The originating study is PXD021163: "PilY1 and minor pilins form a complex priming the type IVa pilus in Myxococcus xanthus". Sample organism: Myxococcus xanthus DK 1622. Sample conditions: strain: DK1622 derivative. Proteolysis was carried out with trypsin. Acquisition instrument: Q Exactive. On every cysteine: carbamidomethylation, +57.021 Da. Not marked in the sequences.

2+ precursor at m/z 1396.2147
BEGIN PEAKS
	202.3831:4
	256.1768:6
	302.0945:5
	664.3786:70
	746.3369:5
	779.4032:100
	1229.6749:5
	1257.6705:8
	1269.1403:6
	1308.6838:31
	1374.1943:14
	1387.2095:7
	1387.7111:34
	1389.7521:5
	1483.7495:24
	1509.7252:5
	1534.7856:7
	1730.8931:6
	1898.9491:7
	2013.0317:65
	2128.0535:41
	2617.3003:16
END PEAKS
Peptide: RVPPVDDNPAPVPEPTATTTVYVAER (0.90)
Elemental formula: C123H195N33O41; Theoretical neutral mass: 2790.4188 Da; Mass error: -1.4 ppm; Cleavages seen: 7 of 25; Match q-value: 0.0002; Residues whose order the peaks leave open: R1-V2, P3-D6, N8-A10, P11-V12, P13-E14, P15-E25
Fragment matches:
  256.1768 b(2)
  664.3786 b(6)
  779.4032 b(7)
  1257.6705 b(12)
  1308.6838 y(12)
  1387.2095 prec-H2O^2
  1387.7111 prec-NH3^2
  1483.7495 b(14)
  1534.7856 y(14)
  1730.8931 y(16)
  2013.0317 y(19)
  2128.0535 y(20)
  2617.3003 b(25)